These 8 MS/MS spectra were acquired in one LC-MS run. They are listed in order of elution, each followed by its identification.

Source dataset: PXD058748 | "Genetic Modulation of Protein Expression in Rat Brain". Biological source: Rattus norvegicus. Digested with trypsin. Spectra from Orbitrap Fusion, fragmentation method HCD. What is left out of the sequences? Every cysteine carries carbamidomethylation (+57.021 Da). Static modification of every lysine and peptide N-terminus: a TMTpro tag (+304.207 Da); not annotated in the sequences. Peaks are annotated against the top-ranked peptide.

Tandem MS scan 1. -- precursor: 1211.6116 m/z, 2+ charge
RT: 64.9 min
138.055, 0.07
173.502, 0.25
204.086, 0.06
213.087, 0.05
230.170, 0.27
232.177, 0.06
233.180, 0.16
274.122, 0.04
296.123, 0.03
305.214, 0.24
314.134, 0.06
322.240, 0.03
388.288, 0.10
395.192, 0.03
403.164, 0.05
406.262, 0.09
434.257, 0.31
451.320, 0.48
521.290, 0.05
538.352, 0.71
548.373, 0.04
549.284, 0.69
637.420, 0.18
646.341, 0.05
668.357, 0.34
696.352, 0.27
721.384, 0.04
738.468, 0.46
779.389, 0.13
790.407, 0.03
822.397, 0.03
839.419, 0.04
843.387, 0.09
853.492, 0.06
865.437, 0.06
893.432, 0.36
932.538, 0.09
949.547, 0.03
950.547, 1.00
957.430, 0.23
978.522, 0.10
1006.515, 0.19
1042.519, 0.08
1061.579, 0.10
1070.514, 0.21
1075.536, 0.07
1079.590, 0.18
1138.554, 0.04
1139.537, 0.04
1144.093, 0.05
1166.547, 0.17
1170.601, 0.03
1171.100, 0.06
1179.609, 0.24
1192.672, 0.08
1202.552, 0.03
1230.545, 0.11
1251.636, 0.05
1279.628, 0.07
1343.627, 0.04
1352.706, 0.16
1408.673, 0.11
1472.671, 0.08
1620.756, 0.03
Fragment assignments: 451.32: y1 +K, 538.35: y2 +S, 637.42: y3 +V, 738.47: y4 +T, 853.49: y5 +D, 950.55: y6 +P, 1079.59: y7 +E, 1192.67: y8 +I, 1352.71: y9 +C, 434.26: b1 +E, 549.28: b2 +D, 696.35: b3 +F, 843.39: b4 +M[Oxidation], 957.43: b5 +N, 1070.51: b6 +I, 1230.55: b7 +C, 1343.63: b8 +I, 1472.67: b9 +E, 932.54: y6-H2O, 1061.58: y7-H2O, 779.39: b4-CH4SO, 893.43: b5-CH4SO, 1006.52: b6-CH4SO, 1166.55: b7-CH4SO, 1279.63: b8-CH4SO, 1408.67: b9-CH4SO, 1620.76: b11-CH4SO, 406.26: a1, 521.29: a2, 668.36: a3, 1042.52: a6, 1202.55: a7, 1179.61: precursor-CH4SO++, 213.09: int. PD, 274.12: int. IC, 296.12: int. PDT-H2O, 314.13: int. PDT, 403.16: int. CIE, 305.21: intact tag
Proposed peptide: EDFM[Oxidation]NICIEPDTVSK - 99%
Mods: oxidation on M4 | Chemical formula: C92[13C]14H170N20[15N]4O35S2 | Mass error: +1.4 ppm | Share of listed intensity explained: 81% | Protein: Acylglycerol kinase, mitochondrial (Agk, D3Z9L0) | Residues: 396-410

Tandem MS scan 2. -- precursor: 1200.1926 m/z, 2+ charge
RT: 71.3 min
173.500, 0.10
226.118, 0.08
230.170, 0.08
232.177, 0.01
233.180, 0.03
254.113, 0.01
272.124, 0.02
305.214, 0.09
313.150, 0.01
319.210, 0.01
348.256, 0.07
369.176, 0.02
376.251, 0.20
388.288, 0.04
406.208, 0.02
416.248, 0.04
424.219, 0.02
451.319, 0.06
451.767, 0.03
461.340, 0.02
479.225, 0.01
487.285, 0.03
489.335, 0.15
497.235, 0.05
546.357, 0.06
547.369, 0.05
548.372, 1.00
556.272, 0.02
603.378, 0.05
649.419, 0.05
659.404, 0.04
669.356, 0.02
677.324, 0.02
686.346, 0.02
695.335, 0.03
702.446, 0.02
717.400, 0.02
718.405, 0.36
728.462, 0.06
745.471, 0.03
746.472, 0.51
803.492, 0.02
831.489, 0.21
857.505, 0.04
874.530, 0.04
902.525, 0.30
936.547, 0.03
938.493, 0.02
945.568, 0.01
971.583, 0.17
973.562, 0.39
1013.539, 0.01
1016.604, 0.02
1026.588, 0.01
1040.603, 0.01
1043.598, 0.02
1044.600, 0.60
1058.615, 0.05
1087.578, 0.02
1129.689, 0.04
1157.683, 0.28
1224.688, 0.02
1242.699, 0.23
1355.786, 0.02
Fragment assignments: 451.32: y1 +K, 548.37: y2 +P, 649.42: y3 +T, 746.47: y4 +P, 874.53: y5 +Q, 971.58: y6 +P, 1058.62: y7 +S, 1242.70: y9 +PS, 1355.79: y10 +I, 376.25: b1 +A, 489.34: b2 +L, 546.36: b3 +G, 603.38: b4 +G, 718.41: b5 +D, 831.49: b6 +L, 902.53: b7 +A, 973.56: b8 +A, 1044.60: b9 +A, 1157.68: b10 +I, 728.46: y4-H2O, 857.51: y5-NH3, 1040.60: y7-H2O, 1224.69: y9-H2O, 1026.59: b9-H2O, 348.26: a1, 461.34: a2, 803.49: a6, 945.57: a8, 1016.60: a9, 1129.69: a10, 226.12: int. PQ, 254.11: int. PSS-H2O, 272.12: int. PSS, 313.15: int. SPQ, 369.18: int. PSSP, 424.22: int. PQPT, 497.24: int. PSSPQ, 305.21: intact tag
Proposed peptide: ALGGDLAAAIPSSPQPTPK - 99%
Mods: only the fixed ones | Chemical formula: C95[13C]14H181N23[15N]4O32 | Mass error: -0.4 ppm | Share of listed intensity explained: 87% | Protein: Protein piccolo (Pclo, Q9JKS6) | Residues: 579-597

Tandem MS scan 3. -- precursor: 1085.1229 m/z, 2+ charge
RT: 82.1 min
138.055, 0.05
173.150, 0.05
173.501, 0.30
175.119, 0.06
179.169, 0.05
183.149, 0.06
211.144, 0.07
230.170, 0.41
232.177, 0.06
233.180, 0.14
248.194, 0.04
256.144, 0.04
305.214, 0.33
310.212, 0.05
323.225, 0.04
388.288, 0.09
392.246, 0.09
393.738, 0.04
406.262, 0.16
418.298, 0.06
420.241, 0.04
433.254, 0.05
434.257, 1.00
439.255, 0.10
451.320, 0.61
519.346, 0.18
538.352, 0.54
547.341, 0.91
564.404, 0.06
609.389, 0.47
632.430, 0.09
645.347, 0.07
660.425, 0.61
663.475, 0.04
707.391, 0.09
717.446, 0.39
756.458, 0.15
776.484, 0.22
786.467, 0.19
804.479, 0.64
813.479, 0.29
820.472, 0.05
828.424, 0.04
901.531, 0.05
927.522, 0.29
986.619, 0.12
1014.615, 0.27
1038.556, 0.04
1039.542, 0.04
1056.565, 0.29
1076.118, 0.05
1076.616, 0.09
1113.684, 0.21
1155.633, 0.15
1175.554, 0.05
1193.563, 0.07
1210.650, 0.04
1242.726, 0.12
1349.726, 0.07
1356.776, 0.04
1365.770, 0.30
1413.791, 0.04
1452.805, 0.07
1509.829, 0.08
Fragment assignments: 451.32: y1 +K, 538.35: y2 +S, 609.39: y3 +A, 756.46: y4 +F, 813.48: y5 +G, 927.52: y6 +N, 1056.57: y7 +E, 1155.63: y8 +V, 1365.77: y10 +PL, 1452.81: y11 +S, 1509.83: y12 +G, 434.26: b1 +E, 547.34: b2 +L, 660.43: b3 +L, 717.45: b4 +G, 804.48: b5 +S, 901.53: b6 +P, 1014.62: b7 +L, 1113.68: b8 +V, 1242.73: b9 +E, 1356.78: b10 +N, 1413.79: b11 +G, 1038.56: y7-H2O, 1039.54: y7-NH3, 786.47: b5-H2O, 406.26: a1, 519.35: a2, 632.43: a3, 776.48: a5, 986.62: a7, 1076.12: precursor-H2O++, 1076.62: precursor-NH3++, 183.15: int. PL-CO, 211.14: int. PL, 310.21: int. PLV, 439.26: int. PLVE, 305.21: intact tag
Proposed peptide: ELLGSPLVENGFASK - 99%
Mods: only the fixed ones | Chemical formula: C86[13C]14H163N19[15N]4O29 | Mass error: -1.2 ppm | Share of listed intensity explained: 81% | Protein: E3 SUMO-protein ligase RanBP2 (Ranbp2, A0A8I5YC36) | Residues: 1379-1393

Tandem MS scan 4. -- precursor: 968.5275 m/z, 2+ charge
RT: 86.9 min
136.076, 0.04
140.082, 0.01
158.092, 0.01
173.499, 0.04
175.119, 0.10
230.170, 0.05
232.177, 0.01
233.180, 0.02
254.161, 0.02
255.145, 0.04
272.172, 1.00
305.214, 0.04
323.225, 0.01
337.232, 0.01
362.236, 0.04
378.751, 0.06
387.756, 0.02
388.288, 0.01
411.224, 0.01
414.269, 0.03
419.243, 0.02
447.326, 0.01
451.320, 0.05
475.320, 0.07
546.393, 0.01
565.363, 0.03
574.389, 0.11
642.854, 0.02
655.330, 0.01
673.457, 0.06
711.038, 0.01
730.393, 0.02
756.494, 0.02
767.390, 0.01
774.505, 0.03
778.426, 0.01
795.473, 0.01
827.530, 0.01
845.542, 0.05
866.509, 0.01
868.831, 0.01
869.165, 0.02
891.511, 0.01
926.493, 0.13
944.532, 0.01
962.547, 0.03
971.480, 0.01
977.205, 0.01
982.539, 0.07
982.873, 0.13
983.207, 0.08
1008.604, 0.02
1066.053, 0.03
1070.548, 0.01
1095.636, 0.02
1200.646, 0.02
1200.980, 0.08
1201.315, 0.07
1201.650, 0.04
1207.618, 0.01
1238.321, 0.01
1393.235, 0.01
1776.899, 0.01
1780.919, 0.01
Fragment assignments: 451.32: y1 +K, 565.36: y2 +N, 795.47: y4 +MV, 866.51: y5 +A, 362.24: b1 +G, 767.39: b4 +EFE, 971.48: b6 +GF, 1070.55: b7 +V, 305.21: intact tag
Proposed peptide: GEFEGFVAMVNK - 90%
Mods: only the fixed ones | Chemical formula: C76[13C]14H140N16[15N]4O24S | Mass error: -0.9 ppm | Share of listed intensity explained: 7%

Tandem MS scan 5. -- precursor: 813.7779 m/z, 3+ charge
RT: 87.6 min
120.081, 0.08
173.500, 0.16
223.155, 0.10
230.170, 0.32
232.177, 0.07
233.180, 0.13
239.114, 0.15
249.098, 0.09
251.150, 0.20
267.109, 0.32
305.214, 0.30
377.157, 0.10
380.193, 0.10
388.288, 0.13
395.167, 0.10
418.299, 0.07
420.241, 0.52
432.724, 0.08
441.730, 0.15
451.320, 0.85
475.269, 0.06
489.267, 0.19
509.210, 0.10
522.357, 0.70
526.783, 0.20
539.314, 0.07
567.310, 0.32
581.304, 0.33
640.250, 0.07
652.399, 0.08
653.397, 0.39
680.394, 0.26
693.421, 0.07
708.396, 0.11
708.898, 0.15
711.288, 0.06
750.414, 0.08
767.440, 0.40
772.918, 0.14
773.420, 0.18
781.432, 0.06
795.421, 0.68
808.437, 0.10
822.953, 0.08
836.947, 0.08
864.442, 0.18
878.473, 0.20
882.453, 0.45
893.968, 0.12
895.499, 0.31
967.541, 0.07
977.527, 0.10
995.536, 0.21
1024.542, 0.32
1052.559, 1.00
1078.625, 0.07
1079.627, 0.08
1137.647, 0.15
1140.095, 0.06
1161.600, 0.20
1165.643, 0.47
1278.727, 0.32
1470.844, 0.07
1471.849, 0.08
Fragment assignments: 451.32: y1 +K, 522.36: y2 +A, 653.40: y3 +M, 767.44: y4 +N, 895.50: y5 +Q, 1024.54: y6 +E, 1161.60: y7 +H, 581.30: y7++, 822.95: y12++, 420.24: b1 +D, 567.31: b2 +F, 680.39: b3 +I, 795.42: b4 +D, 882.45: b5 +S, 995.54: b6 +L, 1052.56: b7 +G, 1165.64: b8 +L, 1278.73: b9 +L, 708.40: b10++ +H, 772.92: b11++ +E, 836.95: b12++ +Q, 893.97: b13++ +N, 750.41: y4-NH3, 878.47: y5-NH3, 864.44: b5-H2O, 977.53: b6-H2O, 539.31: a2, 652.40: a3, 967.54: a6, 1137.65: a8, 223.16: int. LH-CO, 239.11: int. HE-CO, 249.10: int. HE-H2O, 251.15: int. LH, 267.11: int. HE, 377.16: int. HEQ-H2O, 380.19: int. LHE, 395.17: int. HEQ, 509.21: int. HEQN, 120.08: immonium F, 305.21: intact tag, 708.90: b10++ 13C, 773.42: b11++ 13C
Proposed peptide: DFIDSLGLLHEQNMAK - 99%
Mods: only the fixed ones | Chemical formula: C96[13C]14H177N23[15N]4O32S | Mass error: -0.2 ppm | Share of listed intensity explained: 83% | Protein: Eukaryotic translation initiation factor 3 subunit M (Eif3m, A6HNV6) | Residues: 261-276

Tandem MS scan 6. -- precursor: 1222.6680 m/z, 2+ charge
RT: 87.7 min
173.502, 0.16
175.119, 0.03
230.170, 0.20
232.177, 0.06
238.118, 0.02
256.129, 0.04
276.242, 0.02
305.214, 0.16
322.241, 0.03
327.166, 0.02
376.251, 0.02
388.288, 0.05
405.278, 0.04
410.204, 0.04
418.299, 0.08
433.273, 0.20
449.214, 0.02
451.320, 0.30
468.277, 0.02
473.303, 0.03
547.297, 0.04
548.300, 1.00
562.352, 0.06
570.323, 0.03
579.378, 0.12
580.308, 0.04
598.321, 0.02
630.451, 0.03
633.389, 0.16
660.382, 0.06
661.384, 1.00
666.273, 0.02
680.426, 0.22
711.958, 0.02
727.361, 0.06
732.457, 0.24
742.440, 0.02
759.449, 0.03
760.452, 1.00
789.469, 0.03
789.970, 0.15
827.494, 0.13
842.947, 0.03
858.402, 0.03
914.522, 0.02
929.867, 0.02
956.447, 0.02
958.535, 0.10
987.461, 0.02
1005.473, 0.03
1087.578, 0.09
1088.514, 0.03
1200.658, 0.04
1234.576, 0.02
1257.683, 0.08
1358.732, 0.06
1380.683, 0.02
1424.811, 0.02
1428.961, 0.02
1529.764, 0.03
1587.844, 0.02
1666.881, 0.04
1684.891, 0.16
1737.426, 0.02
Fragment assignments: 451.32: y1 +K, 579.38: y2 +Q, 680.43: y3 +T, 827.49: y4 +F, 958.54: y5 +M, 1087.58: y6 +E, 1200.66: y7 +L, 1257.68: y8 +G, 1358.73: y9 +T, 1587.84: y12 +GTA, 1684.89: y13 +P, 842.95: y13++, 433.27: b1 +Q, 548.30: b2 +D, 661.38: b3 +L, 760.45: b4 +V, 914.52: b6 +PG, 562.35: y2-NH3, 1666.88: y13-H2O, 742.44: b4-H2O, 405.28: a1, 633.39: a3, 732.46: a4, 238.12: int. PGT-H2O, 256.13: int. PGT, 327.17: int. PGTA, 305.21: intact tag
Proposed peptide: QDLVPGTATGLEMFTQK - 99%
Mods: only the fixed ones | Chemical formula: C96[13C]14H180N22[15N]4O33S | Mass error: -2.6 ppm | Share of listed intensity explained: 77%

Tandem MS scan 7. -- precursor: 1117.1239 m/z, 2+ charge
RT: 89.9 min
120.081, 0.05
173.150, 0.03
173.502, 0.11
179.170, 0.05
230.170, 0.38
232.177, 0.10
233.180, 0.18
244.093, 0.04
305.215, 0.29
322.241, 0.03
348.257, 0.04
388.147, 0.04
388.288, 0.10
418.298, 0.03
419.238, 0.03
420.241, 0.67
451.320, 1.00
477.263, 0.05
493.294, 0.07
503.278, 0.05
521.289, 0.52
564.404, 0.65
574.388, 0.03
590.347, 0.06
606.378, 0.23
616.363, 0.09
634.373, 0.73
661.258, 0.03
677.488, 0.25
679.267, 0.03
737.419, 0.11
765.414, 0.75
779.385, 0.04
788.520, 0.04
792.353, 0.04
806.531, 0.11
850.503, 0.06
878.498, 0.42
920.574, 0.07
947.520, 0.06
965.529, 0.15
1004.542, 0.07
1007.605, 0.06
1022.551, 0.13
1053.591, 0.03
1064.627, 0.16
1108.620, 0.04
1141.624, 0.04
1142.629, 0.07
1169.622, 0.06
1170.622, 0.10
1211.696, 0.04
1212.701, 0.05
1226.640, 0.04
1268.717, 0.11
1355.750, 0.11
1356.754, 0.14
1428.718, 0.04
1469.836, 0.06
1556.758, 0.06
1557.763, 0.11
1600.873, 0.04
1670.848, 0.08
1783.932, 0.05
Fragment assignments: 451.32: y1 +K, 564.40: y2 +L, 677.49: y3 +I, 806.53: y4 +E, 920.57: y5 +N, 1007.61: y6 +S, 1064.63: y7 +G, 1211.70: y8 +F, 1268.72: y9 +G, 1355.75: y10 +S, 420.24: b1 +D, 521.29: b2 +T, 634.37: b3 +L, 765.41: b4 +M, 878.50: b5 +L, 965.53: b6 +S, 1022.55: b7 +G, 1169.62: b8 +F, 1226.64: b9 +G, 1556.76: b12 +SNE, 788.52: y4-H2O, 503.28: b2-H2O, 616.36: b3-H2O, 947.52: b6-H2O, 1004.54: b7-H2O, 493.29: a2, 606.38: a3, 737.42: a4, 850.50: a5, 1141.62: a8, 1108.62: precursor-NH3++, 244.09: int. NE, 388.15: int. GSNE, 120.08: immonium F, 305.22: intact tag, 1212.70: y8 13C, 1356.75: y10 13C, 1557.76: b12 13C
Proposed peptide: DTLMLSGFGSNEILK - 99%
Mods: only the fixed ones | Chemical formula: C87[13C]14H167N19[15N]4O30S | Mass error: +0.5 ppm | Share of listed intensity explained: 81% | Protein: TBC1 domain family member 17 (Tbc1d17, A6JAS9) | Residues: 540-554

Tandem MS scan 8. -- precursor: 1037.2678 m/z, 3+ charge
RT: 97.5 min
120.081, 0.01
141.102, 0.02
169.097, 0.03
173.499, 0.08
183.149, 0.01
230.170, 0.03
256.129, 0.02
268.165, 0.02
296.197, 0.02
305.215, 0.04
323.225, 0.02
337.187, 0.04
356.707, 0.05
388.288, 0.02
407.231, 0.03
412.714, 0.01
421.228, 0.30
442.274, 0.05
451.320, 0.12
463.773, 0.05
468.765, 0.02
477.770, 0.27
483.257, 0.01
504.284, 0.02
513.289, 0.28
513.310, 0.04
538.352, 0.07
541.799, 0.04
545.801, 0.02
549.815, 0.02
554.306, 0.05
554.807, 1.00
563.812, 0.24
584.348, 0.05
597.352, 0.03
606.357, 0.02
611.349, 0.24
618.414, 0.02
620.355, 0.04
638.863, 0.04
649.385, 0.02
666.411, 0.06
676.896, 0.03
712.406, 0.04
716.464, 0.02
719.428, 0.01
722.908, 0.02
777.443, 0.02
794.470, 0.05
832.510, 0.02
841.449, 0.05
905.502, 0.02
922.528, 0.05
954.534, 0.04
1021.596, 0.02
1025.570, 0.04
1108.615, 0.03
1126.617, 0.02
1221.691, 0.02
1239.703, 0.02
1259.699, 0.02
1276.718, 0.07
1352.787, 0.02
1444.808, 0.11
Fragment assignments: 451.32: y1 +K, 538.35: y2 +S, 666.41: y3 +Q, 794.47: y4 +Q, 922.53: y5 +Q, 1021.60: y6 +V, 1276.72: y9 +PAS, 638.86: y9++, 1444.81: y11 +PA, 722.91: y11++, 442.27: b1 +H, 513.31: b2 +A, 584.35: b3 +A, 712.41: b4 +Q, 356.71: b4++, 841.45: b5 +E, 421.23: b5++, 954.53: b6 +L, 477.77: b6++, 1025.57: b7 +A, 513.29: b7++, 1126.62: b8 +T, 563.81: b8++, 1239.70: b9 +L, 620.36: b9++, 1352.79: b10 +L, 676.90: b10++, 649.39: y3-NH3, 777.44: y4-NH3, 905.50: y5-NH3, 1259.70: y9-NH3, 412.71: b5-NH3++, 468.77: b6-H2O++, 504.28: b7-H2O++, 1221.69: b9-H2O, 611.35: b9-H2O++, 141.10: int. PA-CO, 169.10: int. PA, 256.13: int. PAS, 337.19: int. PAPA, 483.26: int. PASVQ, 305.22: intact tag
Proposed peptide: HAAQELATLLLSLPAPASVQQQSK - 99%
Mods: only the fixed ones | Chemical formula: C126[13C]14H235N33[15N]4O41 | Mass error: +0.8 ppm | Share of listed intensity explained: 64% | Protein: E3 ubiquitin-protein ligase UBR4 (Ubr4, Q2TL32) | Residues: 2503-2526